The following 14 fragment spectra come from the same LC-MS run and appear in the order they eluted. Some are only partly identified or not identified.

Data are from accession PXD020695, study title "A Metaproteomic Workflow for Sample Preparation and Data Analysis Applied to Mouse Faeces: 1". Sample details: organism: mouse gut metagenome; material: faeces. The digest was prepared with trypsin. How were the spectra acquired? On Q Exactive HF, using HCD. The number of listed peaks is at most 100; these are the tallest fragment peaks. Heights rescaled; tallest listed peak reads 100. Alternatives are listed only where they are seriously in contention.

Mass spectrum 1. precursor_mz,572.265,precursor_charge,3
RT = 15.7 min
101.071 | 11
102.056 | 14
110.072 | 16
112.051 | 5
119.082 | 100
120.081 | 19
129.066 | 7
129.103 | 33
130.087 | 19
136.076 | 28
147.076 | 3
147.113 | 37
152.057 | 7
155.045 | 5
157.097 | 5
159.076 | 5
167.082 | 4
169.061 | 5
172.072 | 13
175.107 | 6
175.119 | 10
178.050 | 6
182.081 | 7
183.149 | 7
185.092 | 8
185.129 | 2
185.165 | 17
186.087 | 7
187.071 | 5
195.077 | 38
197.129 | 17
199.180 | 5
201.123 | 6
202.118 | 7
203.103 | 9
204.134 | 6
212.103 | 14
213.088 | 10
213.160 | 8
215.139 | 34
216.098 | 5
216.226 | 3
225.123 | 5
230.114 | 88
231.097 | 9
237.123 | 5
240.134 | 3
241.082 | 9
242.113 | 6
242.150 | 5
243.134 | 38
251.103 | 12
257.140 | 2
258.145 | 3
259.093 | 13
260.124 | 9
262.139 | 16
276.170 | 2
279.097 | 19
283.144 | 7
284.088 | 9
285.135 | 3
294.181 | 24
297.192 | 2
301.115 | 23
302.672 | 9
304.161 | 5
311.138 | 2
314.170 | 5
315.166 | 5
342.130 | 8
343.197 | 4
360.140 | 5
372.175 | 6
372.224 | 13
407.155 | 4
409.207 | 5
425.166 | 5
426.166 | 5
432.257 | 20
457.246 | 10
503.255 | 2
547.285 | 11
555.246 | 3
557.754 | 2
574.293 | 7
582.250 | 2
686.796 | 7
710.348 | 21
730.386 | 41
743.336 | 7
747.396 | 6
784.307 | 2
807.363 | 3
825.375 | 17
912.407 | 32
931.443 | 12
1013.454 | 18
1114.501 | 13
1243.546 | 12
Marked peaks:
230.114 → b2+
147.113 → y1+
129.103 → y1-H2O+
912.407 → y7+
136.076 → imm Y
710.348 → y5+
432.257 → y3+
130.087 → y1-NH3+
1013.454 → y8+
825.375 → y6+
212.103 → b2-H2O+
102.056 → imm E
1114.501 → y9+
1243.546 → y10+
547.285 → y4+
101.071 → imm Q
213.088 → b2-NH3+
342.130 → int EQ(+0.98)T-H2O
202.118 → a2+
743.336 → y12++
686.796 → y11++
372.175 → int IEQ(+0.98)
360.140 → int EQ(+0.98)T
343.197 → b3+
258.145 → y2-H2O+
807.363 → y13++
557.754 → y9++
Best hit: TQIEQ(+0.98)TTSDYDREK
Probability: 99%
Modifications: deamidation on Q5
Formula: C70H111N19O31
Calculated monoisotopic mass: 1713.7693 Da
Matched intensity: 37%
Backbone bonds with an ion: 12 of 13

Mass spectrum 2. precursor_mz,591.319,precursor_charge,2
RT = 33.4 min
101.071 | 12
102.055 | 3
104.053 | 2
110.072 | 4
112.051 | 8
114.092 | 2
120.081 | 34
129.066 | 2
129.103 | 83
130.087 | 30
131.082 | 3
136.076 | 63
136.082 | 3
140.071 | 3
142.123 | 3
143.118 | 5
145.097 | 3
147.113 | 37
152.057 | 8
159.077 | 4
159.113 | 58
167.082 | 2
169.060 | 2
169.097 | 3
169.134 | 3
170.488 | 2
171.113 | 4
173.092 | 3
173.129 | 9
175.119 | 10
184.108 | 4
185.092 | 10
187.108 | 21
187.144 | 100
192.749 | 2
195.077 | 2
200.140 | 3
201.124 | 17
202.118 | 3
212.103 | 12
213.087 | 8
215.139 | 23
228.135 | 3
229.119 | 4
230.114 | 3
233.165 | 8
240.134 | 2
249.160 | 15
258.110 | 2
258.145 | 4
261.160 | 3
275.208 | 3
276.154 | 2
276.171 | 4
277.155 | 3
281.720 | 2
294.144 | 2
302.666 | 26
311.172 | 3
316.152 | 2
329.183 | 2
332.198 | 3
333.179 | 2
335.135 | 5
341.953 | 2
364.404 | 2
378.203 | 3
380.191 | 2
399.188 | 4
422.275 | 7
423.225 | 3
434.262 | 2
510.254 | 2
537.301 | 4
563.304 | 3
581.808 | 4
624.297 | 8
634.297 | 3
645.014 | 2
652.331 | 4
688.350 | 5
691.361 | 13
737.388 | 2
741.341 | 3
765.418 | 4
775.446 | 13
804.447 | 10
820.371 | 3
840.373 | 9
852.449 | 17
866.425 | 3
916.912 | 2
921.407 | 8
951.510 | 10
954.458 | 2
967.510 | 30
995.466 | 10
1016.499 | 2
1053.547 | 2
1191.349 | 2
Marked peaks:
129.103 → y1-H2O+
147.113 → y1+
120.081 → imm F
130.087 → y1-NH3+
852.449 → y7+
212.103 → b2-H2O+
101.071 → a1+
951.510 → y8+
213.087 → b2-NH3+
422.275 → y3+
581.808 → p-H2O++
652.331 → y5+
399.188 → b4-NH3+
765.418 → y6+
537.301 → y4+
202.118 → a2+
275.208 → y2+
230.114 → b2+
741.341 → b7-H2O+
311.172 → b3-H2O+
1016.499 → b9-H2O+
316.152 → int SLD
329.183 → b3+
Best hit: QTVSLDDFKK picked at isotope +1
Probability: 99%
Modifications: none
Formula: C52H85N13O18
Calculated monoisotopic mass: 1179.6136 Da
Matched intensity: 32%
Backbone bonds with an ion: 8 of 9

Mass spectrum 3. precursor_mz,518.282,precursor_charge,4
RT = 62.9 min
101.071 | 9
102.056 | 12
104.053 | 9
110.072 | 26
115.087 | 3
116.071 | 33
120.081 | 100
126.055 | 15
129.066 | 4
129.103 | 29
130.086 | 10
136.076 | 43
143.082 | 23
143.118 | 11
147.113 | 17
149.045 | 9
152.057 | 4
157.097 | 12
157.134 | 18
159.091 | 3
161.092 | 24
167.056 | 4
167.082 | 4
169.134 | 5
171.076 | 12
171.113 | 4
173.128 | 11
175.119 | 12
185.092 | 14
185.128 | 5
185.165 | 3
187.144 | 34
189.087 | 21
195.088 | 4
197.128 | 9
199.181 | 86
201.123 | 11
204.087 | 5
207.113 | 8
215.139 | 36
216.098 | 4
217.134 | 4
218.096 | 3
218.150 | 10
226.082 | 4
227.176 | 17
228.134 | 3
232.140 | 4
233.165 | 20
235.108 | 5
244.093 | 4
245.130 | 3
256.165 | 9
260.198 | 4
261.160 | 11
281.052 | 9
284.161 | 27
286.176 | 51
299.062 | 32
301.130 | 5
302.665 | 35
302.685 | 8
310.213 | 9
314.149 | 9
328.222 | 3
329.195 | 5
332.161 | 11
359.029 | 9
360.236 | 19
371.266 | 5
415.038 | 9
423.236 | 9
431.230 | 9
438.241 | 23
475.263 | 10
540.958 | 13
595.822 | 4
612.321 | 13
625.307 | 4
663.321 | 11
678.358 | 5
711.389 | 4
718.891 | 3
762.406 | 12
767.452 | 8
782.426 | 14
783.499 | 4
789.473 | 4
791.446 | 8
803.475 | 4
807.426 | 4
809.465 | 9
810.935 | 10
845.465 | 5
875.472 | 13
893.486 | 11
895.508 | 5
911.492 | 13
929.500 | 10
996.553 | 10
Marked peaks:
120.081 → imm F
286.176 → int TIA
129.103 → y1-H2O+
284.161 → b3-H2O+
110.072 → imm H
161.092 → a2+
189.087 → b2+
360.236 → y3+
147.113 → y1+
782.426 → y7+
540.958 → y15+++
612.321 → y5+
875.472 → y16-H2O++
762.406 → y14++
171.076 → b2-H2O+
332.161 → int FPS
130.086 → y1-NH3+
810.935 → y15++
475.263 → y4+
996.553 → y9+
431.230 → b4-H2O+
314.149 → int FPS-H2O
423.236 → int HTIA
895.508 → y8+
595.822 → y11++
625.307 → int PSFVGH
711.389 → y6+
718.891 → y13++
159.091 → y4+++
Best hit: STIFPSFVGHTIAVHDGRK picked at isotope +1
Probability: 99%
Modifications: none
Formula: C94H145N27O26
Calculated monoisotopic mass: 2068.0854 Da
Matched intensity: 38%
Backbone bonds with an ion: 13 of 18

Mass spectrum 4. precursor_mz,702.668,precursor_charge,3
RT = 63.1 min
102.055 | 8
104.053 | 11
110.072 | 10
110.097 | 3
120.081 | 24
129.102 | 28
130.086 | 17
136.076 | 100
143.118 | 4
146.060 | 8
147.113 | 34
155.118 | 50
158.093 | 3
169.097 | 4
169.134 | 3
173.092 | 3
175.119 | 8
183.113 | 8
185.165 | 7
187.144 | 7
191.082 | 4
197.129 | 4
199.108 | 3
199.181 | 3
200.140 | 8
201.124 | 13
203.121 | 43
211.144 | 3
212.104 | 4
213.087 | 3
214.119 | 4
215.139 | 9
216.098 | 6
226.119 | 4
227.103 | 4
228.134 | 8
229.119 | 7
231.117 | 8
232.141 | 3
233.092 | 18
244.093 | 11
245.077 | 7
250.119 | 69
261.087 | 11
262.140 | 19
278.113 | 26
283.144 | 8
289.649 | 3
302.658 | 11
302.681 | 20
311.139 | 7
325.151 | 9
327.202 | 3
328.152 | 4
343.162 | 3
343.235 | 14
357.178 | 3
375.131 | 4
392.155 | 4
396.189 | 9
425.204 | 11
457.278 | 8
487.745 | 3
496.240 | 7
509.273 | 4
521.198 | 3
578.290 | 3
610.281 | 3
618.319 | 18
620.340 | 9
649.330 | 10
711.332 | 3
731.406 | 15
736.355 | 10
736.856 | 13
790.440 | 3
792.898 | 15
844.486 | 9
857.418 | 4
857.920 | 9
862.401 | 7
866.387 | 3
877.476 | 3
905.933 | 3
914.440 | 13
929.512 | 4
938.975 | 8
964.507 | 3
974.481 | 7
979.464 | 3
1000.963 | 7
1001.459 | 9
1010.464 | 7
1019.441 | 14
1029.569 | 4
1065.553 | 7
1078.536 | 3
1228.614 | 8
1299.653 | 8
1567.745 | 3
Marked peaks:
136.076 → imm Y
250.119 → a2+
147.113 → y1+
129.102 → y1-H2O+
278.113 → b2+
120.081 → imm F
262.140 → y2+
130.086 → y1-NH3+
792.898 → y14++
736.856 → y13++ M+1
914.440 → y16++
261.087 → b2-NH3+
425.204 → y3+
104.053 → imm M
736.355 → y13++
857.920 → y15++ M+1
102.055 → imm E
1010.464 → y9+
496.240 → y4+
375.131 → b3-NH3+
857.418 → y15++
392.155 → b3+
357.178 → int NEL
905.933 → y16-NH3++
610.281 → y5+
711.332 → y6+
521.198 → b4+
1567.745 → y14-NH3+
Best hit: NYNELGTRFPAMTNAYDK picked at isotope +1
Probability: 99%
Modifications: none
Formula: C92H137N25O30S
Calculated monoisotopic mass: 2103.9684 Da
Matched intensity: 45%
Backbone bonds with an ion: 11 of 17

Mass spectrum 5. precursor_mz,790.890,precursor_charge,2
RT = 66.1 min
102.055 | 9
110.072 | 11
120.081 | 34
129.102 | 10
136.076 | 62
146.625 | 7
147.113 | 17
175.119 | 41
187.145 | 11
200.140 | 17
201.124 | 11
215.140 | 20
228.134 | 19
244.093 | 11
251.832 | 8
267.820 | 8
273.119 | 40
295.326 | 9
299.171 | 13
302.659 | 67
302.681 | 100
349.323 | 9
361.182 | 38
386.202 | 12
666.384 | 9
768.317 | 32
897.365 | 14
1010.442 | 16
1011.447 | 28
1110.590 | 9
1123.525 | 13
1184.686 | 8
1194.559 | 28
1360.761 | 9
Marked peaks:
136.076 → imm Y
175.119 → y1+
273.119 → b3+
361.182 → y3+
768.317 → y6+
1194.559 → y10+
1011.447 → y8+ M+1
228.134 → int NI
200.140 → int NI-CO
1010.442 → y8+
897.365 → y7+
1123.525 → y9+
299.171 → int ANI
386.202 → b4+
102.055 → imm E
666.384 → b7-NH3+
Best hit: SANIALIEYEDGER picked at isotope +1
Probability: 99%
Modifications: none
Formula: C67H106N18O26
Calculated monoisotopic mass: 1578.7526 Da
Matched intensity: 52%
Backbone bonds with an ion: 8 of 13

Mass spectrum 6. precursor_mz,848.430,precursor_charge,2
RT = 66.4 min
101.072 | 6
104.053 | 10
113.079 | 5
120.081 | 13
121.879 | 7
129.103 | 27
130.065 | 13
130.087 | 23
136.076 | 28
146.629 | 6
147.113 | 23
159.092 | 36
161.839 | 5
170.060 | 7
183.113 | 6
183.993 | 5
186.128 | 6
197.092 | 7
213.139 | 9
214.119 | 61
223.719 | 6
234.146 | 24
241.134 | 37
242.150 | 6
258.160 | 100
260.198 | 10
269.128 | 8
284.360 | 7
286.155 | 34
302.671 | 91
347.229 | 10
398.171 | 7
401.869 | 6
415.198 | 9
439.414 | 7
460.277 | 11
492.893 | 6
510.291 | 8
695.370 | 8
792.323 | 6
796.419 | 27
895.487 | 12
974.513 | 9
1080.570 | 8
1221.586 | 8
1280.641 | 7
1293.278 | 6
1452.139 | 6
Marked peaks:
258.160 → a2+
159.092 → imm W
286.155 → b2+
136.076 → imm Y
796.419 → y7+
129.103 → y1-H2O+
234.146 → y2+
147.113 → y1+
130.087 → y1-NH3+
895.487 → y8+
347.229 → y3+
415.198 → b3+
695.370 → y6+
1080.570 → y10+
510.291 → y4+
1280.641 → y12+
Best hit: WVEAENAVTNAYLSK picked at isotope +1
Probability: 99%
Modifications: none
Formula: C76H115N19O25
Calculated monoisotopic mass: 1693.8312 Da
Matched intensity: 49%
Backbone bonds with an ion: 10 of 14

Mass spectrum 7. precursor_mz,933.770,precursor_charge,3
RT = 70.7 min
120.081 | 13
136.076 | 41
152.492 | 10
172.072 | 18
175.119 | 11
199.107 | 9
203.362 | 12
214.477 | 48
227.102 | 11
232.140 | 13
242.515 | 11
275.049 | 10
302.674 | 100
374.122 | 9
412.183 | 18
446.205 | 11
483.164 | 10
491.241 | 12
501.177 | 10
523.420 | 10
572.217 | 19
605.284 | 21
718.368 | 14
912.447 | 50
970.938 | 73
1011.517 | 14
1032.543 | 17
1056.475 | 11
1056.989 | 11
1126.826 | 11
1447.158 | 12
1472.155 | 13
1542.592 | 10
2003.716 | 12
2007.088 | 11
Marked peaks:
970.938 → y19++
912.447 → y9+
605.284 → y6+
572.217 → b7-NH3+
412.183 → int PEGQ
172.072 → b2+
718.368 → y7+
1011.517 → y10+
232.140 → y2+
491.241 → y5+
175.119 → y1+
501.177 → b6-NH3+
Best hit: GNASGMAVGLPEGQMGNSEVGHLNMGAGR picked at isotope +1
Probability: 90%
Modifications: none
Formula: C112H184N38O40S3
Calculated monoisotopic mass: 2797.2694 Da
Matched intensity: 40%
Backbone bonds with an ion: 9 of 28

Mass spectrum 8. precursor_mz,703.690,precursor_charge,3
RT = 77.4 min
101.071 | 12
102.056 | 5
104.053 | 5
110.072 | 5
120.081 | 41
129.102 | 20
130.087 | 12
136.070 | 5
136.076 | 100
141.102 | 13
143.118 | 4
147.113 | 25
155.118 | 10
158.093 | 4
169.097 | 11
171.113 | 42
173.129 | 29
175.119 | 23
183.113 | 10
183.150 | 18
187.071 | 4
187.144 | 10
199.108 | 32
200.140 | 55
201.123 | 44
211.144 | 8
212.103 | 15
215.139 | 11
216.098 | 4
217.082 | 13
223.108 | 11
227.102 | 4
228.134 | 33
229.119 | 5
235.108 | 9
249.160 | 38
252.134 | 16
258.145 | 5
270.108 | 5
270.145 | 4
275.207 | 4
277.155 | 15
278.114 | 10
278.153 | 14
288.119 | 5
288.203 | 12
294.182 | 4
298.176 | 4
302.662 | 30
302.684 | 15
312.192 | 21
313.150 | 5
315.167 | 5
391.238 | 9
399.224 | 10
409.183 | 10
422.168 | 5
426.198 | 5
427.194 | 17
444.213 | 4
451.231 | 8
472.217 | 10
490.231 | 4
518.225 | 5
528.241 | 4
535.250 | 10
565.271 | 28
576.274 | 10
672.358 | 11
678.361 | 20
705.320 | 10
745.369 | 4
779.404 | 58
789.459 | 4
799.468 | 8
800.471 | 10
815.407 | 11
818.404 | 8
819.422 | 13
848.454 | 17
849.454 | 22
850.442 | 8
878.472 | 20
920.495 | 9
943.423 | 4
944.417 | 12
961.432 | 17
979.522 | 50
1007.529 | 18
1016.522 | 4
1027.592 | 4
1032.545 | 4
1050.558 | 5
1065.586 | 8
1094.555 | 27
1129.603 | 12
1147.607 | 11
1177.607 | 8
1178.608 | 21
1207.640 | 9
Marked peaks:
136.076 → imm Y
779.404 → y6+
979.522 → y8+
171.113 → b2+
120.081 → imm F
565.271 → y4+
175.119 → y1+
878.472 → y7+
678.361 → y5+
427.194 → int NPNT
961.432 → b9+
252.134 → int PAT-H2O
1129.603 → y10-H2O+
944.417 → b9-NH3+
1147.607 → y10+
535.250 → b5+
451.231 → y3+
102.056 → imm E
1050.558 → y9+
313.150 → int PNT
258.145 → b3+
422.168 → int GSYN
518.225 → b5-NH3+
270.145 → int PAT
158.093 → y1-NH3+
943.423 → b9-H2O+
143.118 → a2+
1032.545 → y9-H2O+
Best hit: IGSYNPNTNPATVTLNFER picked at isotope +1
Probability: 99%
Modifications: none
Formula: C92H142N26O31
Calculated monoisotopic mass: 2107.0334 Da
Matched intensity: 37%
Backbone bonds with an ion: 12 of 18

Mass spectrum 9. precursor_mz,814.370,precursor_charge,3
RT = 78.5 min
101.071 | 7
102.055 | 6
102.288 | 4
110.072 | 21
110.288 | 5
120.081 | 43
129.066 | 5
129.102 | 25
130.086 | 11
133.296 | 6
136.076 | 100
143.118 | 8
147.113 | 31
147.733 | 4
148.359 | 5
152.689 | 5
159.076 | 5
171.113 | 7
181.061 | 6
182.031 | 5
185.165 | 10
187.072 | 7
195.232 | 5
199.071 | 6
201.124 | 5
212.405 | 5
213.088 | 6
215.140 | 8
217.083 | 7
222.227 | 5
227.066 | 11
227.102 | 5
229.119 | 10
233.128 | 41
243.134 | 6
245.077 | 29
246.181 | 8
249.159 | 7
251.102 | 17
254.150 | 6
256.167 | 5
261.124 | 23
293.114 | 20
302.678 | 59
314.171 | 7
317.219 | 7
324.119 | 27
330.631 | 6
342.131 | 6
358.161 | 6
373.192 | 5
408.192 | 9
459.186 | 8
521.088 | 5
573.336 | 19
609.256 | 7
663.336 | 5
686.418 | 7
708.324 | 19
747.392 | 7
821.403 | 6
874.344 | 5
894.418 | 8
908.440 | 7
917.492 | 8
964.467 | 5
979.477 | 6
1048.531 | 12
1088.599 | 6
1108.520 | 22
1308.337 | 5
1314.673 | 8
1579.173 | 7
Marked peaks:
136.076 → imm Y
120.081 → imm F
147.113 → y1+
245.077 → b2+
324.119 → b3-H2O+
129.102 → y1-H2O+
110.072 → imm H
1048.531 → y10+
130.086 → y1-NH3+
227.066 → b2-H2O+
408.192 → int PYF
894.418 → y17++
917.492 → y9+
246.181 → y2+
317.219 → y3+
747.392 → y7+
217.083 → a2+
342.131 → b3+
102.055 → a1+
Best hit: EDPYFASDETHVMAVESVDAVK picked at isotope +2
Probability: 90%
Modifications: none
Formula: C106H159N25O39S
Calculated monoisotopic mass: 2438.0948 Da
Matched intensity: 43%
Backbone bonds with an ion: 9 of 21

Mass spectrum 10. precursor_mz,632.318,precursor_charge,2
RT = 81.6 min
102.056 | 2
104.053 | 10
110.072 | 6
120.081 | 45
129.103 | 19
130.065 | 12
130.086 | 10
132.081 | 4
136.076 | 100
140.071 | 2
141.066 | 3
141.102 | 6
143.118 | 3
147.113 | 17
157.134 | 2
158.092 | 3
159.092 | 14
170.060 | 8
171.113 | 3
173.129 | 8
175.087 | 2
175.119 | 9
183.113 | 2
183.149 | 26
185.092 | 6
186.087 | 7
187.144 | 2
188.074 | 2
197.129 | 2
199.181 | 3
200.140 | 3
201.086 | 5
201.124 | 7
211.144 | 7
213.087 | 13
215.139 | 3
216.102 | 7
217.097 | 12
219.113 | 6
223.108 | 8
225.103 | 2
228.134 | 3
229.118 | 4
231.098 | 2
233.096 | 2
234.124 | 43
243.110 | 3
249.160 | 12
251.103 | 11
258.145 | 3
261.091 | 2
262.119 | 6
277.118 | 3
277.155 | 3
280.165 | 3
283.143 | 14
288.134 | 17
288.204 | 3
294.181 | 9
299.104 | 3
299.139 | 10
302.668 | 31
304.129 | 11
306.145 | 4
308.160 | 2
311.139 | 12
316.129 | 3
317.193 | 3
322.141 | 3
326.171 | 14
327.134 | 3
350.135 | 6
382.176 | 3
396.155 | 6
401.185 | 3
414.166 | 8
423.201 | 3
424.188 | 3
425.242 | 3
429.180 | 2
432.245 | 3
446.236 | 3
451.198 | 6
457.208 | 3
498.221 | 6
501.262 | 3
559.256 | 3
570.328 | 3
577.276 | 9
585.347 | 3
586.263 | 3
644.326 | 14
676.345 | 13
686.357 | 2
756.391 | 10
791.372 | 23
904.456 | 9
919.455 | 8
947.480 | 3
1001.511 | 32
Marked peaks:
120.081 → imm F
234.124 → a2+
1001.511 → y9+
104.053 → imm M
175.119 → y1+
577.276 → y5+
904.456 → y8+
262.119 → b2+
317.193 → y3+
158.092 → y1-NH3+
425.242 → int PVDI
501.262 → y9++
446.236 → y4+
102.056 → imm E
686.357 → b6+
Best hit: NFPVDIMEAAR picked at isotope +1
Probability: 70%

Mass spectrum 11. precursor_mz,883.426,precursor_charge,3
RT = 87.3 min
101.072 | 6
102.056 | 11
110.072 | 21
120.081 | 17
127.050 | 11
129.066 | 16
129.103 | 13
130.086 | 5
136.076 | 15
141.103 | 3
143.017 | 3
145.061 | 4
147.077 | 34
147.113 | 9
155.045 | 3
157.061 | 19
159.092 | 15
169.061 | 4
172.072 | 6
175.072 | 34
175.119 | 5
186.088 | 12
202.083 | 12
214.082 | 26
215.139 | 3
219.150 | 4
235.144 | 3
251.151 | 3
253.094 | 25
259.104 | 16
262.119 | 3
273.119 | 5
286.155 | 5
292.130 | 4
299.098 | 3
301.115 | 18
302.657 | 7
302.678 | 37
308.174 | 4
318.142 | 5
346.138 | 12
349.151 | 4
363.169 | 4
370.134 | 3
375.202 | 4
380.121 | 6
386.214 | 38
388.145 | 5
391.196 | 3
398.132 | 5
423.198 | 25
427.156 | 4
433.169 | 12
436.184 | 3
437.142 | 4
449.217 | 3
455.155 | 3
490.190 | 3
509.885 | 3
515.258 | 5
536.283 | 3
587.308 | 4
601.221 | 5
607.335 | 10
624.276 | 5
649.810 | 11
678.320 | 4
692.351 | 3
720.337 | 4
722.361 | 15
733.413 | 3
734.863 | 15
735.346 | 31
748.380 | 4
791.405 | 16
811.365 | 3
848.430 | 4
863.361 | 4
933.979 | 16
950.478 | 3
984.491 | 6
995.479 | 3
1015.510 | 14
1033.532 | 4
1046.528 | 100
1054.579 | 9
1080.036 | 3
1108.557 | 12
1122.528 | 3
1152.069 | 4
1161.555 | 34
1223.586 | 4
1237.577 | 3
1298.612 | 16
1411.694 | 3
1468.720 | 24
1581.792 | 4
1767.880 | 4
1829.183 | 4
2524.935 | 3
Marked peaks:
1046.528 → y9+
386.214 → y3+
147.077 → a2+
175.072 → b2+
1161.555 → y10+
735.346 → y6+
214.082 → b3-H2O+
423.198 → int GLHD
253.094 → int HD
1468.720 → y13+
110.072 → imm H
157.061 → b2-H2O+
933.979 → y16++
791.405 → y14++
1298.612 → y11+
259.104 → int SGN
734.863 → y13++
136.076 → imm Y
159.092 → imm W
1015.510 → y17++
433.169 → b5+
346.138 → b4+
202.083 → int NS
127.050 → int SG-H2O
102.056 → imm E
649.810 → y11++
172.072 → int GN
515.258 → y4+
175.119 → y1+
286.155 → int VW
318.142 → a4+
388.145 → int NSGQ(+0.98)
601.221 → b7-H2O+
1152.069 → y20++
678.320 → y5+
1767.880 → y15+
1581.792 → y14+
848.430 → y7+
308.174 → int GLH
863.361 → b9-H2O+
145.061 → int SG
215.139 → int TL
1237.577 → b23++
251.151 → int LH
449.217 → int YVW
1080.036 → y18++
1411.694 → y12+
490.190 → b6+
Best hit: SSGNSGQ(+0.98)YVWIGLHDPTLGYEPNR
Probability: 95%
Modifications: deamidation on Q7
Formula: C117H170N32O39
Calculated monoisotopic mass: 2647.2303 Da
Matched intensity: 68%
Backbone bonds with an ion: 19 of 23

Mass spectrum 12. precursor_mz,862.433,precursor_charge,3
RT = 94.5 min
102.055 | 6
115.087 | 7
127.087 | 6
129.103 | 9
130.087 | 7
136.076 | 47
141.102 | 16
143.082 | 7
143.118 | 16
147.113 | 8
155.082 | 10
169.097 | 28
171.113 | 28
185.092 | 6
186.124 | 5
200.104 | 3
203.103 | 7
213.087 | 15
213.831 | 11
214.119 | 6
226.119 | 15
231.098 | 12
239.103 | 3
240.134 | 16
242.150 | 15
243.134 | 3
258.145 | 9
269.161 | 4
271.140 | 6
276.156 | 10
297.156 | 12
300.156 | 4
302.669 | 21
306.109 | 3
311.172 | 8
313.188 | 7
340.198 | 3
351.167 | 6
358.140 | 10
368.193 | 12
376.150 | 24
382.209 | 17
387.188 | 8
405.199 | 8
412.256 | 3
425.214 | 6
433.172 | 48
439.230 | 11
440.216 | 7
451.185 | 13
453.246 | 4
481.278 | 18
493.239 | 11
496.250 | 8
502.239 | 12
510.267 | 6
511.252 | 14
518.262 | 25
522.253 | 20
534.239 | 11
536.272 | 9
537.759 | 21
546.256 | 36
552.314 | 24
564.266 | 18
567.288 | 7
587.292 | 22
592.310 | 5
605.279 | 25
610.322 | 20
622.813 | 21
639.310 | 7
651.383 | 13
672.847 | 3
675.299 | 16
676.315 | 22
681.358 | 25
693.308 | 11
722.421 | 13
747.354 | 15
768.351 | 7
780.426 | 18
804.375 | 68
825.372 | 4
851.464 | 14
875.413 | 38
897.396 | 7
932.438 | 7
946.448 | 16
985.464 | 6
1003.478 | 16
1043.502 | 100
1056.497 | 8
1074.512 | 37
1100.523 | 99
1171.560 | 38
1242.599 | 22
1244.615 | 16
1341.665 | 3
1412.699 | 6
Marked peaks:
1043.502 → y11+
1100.523 → y12+
804.375 → y8+
433.172 → b4-H2O+
136.076 → imm Y
875.413 → y9+
1171.560 → y13+
1074.512 → b11+
546.256 → b5-H2O+
169.097 → int PA
171.113 → int GI
605.279 → y5+
376.150 → b3-H2O+
1242.599 → y14+
676.315 → y6+
522.253 → y11++
481.278 → int PAAAAV
564.266 → b5+
382.209 → int PAAAA
675.299 → b6-H2O+
141.102 → int PA-CO
946.448 → y10+
240.134 → int PAA
1244.615 → b13+
143.118 → int GI-CO
1003.478 → b10+
747.354 → y7+
213.087 → b2-H2O+
226.119 → int AGP
242.150 → int AAV
451.185 → b4+
231.098 → b2+
297.156 → int AAGP
368.193 → int PAAGA
534.239 → y4+
439.230 → int PAAGAA
693.308 → b6+
276.156 → y2+
155.082 → int GP
129.103 → y1-H2O+
536.272 → a5+
258.145 → y2-H2O+
147.113 → y1+
1056.497 → b11-H2O+
311.172 → int PAAA
387.188 → y3-H2O+
405.199 → y3+
130.087 → y1-NH3+
203.103 → y3++
932.438 → b9+
313.188 → int AAAV
115.087 → int AA-CO
143.082 → int AA
271.140 → int AAGA
127.087 → int GP-CO
985.464 → b10-H2O+
214.119 → int AAA
1412.699 → y16+
102.055 → a1+
300.156 → int GIE
1341.665 → y15+
243.134 → int IE
200.104 → int AAG
Best hit: ETYGIEPAAAAVAVAAGPAAGAAAEEEK
Probability: 75%

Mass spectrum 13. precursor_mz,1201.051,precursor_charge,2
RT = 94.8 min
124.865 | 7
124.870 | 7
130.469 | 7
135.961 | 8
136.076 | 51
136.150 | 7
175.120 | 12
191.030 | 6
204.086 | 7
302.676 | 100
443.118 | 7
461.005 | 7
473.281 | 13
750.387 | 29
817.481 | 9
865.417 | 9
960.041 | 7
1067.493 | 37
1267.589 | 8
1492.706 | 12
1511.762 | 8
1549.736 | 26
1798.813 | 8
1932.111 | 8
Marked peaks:
136.076 → imm Y
1067.493 → y9+
750.387 → y6+
1549.736 → y14+
473.281 → y4+
175.120 → y1+
1492.706 → y13+
865.417 → y7+
1267.589 → y11+
Best hit: VAYTDDWGPQSIAMDNYNAIR picked at isotope +1
Probability: 90%
Modifications: none
Formula: C105H154N28O35S
Calculated monoisotopic mass: 2399.0852 Da
Matched intensity: 49%
Backbone bonds with an ion: 8 of 20

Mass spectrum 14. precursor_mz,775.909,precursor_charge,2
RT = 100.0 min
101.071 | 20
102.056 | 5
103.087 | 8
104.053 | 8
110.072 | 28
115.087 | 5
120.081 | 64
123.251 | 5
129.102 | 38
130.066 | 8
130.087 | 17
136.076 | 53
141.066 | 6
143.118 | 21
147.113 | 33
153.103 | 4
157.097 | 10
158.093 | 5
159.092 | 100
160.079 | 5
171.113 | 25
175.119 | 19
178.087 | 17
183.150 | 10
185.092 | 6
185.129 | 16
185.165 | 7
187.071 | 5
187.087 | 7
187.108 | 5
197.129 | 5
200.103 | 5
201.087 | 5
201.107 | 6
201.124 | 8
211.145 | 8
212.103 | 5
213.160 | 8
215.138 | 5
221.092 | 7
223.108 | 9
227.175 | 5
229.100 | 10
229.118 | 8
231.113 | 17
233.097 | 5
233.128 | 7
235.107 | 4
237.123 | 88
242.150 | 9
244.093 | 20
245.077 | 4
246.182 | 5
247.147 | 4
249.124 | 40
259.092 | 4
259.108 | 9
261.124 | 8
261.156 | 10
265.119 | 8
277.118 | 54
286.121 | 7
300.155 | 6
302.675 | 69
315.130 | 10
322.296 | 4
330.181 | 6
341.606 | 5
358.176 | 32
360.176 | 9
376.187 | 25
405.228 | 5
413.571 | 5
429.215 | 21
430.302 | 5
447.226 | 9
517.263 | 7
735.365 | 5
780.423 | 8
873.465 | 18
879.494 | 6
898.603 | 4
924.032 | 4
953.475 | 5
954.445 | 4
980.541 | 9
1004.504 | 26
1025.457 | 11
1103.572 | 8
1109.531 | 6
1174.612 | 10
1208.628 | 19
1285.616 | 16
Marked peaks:
120.081 → imm F
277.118 → b2+
249.124 → a2+
129.102 → y1-H2O+
147.113 → y1+
358.176 → b3-H2O+
1004.504 → y9+
376.187 → b3+
429.215 → b4-H2O+
101.071 → imm Q
873.465 → y8+
130.087 → y1-NH3+
1174.612 → y11+
447.226 → b4+
259.108 → b2-H2O+
104.053 → imm M
1103.572 → y10+
102.056 → a1+
246.182 → y2+
430.302 → y4+
Best hit: EFVAVMDEAQALVK picked at isotope +1
Probability: 99%
Modifications: none
Formula: C69H112N16O22S
Calculated monoisotopic mass: 1548.7858 Da
Matched intensity: 34%
Backbone bonds with an ion: 8 of 13